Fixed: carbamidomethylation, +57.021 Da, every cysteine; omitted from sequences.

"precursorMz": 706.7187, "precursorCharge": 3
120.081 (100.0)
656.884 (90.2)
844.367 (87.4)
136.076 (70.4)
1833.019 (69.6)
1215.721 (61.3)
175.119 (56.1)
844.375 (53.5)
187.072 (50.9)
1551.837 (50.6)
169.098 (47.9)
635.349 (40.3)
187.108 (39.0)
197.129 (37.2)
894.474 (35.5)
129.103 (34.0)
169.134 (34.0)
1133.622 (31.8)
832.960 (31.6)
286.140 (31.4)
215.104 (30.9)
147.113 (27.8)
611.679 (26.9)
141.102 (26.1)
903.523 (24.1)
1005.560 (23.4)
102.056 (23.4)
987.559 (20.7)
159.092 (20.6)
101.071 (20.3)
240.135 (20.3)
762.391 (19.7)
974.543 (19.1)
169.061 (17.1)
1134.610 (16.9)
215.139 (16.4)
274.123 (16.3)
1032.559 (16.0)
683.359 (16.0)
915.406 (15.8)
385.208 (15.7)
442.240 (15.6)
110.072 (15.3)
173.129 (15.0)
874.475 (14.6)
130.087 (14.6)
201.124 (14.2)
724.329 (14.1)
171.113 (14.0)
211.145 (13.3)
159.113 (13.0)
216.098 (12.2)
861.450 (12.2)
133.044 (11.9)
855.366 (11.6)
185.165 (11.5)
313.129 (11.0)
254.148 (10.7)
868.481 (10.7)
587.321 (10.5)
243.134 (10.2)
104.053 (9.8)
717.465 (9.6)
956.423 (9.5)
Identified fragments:
147.113	y1 +K
717.465	y6
903.523	y8 +GE
1032.559	y9 +E
1133.622	y10 +T
1551.837	y14
832.960	y15^2+ +L
868.481	y16^2+ +A
1833.019	y17 +P
611.679	y17^3+
187.072	b2 +EG
286.140	b3 +V
129.103	y1-18
130.087	y1-17
169.061	b2-18
102.056	a1
254.148	GVP internal
587.321	PALGTF internal
120.081	immonium F
Likeliest peptide: EGVPALGTFITEGESLTLRK (confident)
Mods: none
Formula: C94H156N24O31
Matched intensity: 33%
Bond coverage: 10 of 19
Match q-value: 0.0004
From protein: mannosyl-glycoprotein endo-beta-N-acetylglucosaminidase (Tb09.160.2050, Q38FI8)
Organism: Trypanosoma brucei
Order not shown by the fragments: E1-G2, G7-I10, G13-E14, S15-R19

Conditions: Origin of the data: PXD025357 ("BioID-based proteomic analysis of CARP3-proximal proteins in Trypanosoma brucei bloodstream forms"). Sampled organism(s): Trypanosoma brucei. Experimental condition: material: cells; time: bloodstream form. The enzyme used for digestion was trypsin. Instrument = Q Exactive. Charge deconvolution was applied to those fragments whose charge was readable.